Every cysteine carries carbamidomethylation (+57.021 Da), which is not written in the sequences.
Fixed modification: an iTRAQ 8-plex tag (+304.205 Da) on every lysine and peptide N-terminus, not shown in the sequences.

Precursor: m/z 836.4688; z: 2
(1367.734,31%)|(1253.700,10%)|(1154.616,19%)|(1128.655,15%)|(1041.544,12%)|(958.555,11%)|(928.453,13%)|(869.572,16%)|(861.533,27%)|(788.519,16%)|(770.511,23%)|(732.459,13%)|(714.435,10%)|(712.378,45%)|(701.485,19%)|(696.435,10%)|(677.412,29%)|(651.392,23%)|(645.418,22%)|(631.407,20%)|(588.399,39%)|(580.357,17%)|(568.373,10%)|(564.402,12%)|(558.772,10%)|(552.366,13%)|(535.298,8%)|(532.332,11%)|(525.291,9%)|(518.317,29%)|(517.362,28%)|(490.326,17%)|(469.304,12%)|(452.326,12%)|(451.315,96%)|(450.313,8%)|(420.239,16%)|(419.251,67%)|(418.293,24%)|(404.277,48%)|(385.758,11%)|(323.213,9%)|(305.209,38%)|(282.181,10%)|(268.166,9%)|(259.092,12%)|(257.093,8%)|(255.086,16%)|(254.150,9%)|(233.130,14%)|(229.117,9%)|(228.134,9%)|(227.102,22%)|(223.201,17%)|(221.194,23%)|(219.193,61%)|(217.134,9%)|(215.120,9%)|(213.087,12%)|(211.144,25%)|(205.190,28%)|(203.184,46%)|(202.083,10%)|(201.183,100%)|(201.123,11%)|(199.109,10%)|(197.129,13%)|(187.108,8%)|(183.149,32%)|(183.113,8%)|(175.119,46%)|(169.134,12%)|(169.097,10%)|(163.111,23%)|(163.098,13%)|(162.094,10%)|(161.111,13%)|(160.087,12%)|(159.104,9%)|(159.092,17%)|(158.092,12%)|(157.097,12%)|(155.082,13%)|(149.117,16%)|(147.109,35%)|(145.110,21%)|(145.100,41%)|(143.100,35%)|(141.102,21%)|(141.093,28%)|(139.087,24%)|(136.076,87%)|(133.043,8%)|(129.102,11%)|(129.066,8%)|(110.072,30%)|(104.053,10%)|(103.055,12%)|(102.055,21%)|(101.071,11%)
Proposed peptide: NVLITDFFGSVR, 0.90
PTMs: only the fixed ones | Calculated monoisotopic mass: 1670.9299 Da | Error: -4.1 ppm | Protein: GPI-anchor transamidase (PIGK, Q92643) | Residues: 297-308 | Species: Homo sapiens | Order not shown by the fragments: T5-D6, F7-V11
Marked peaks: 158.092 = y1-NH3 | 175.119 = y1 | 419.251 = b1 | 490.326 = a2 | 518.317 = b2 | 631.407 = b3 | 712.378 = y6 | 928.453 = y8 | 1041.544 = y9 | 1154.616 = y10 | 1253.700 = y11

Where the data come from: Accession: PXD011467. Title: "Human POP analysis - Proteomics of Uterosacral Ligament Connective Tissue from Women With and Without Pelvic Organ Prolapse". The biological source of the sample is Homo sapiens. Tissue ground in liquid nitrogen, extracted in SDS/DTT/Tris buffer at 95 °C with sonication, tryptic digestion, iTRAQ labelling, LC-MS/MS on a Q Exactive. The sample: material: uterosacral ligament connective tissue. The peptides result from digestion with trypsin. The instrument used was Q Exactive.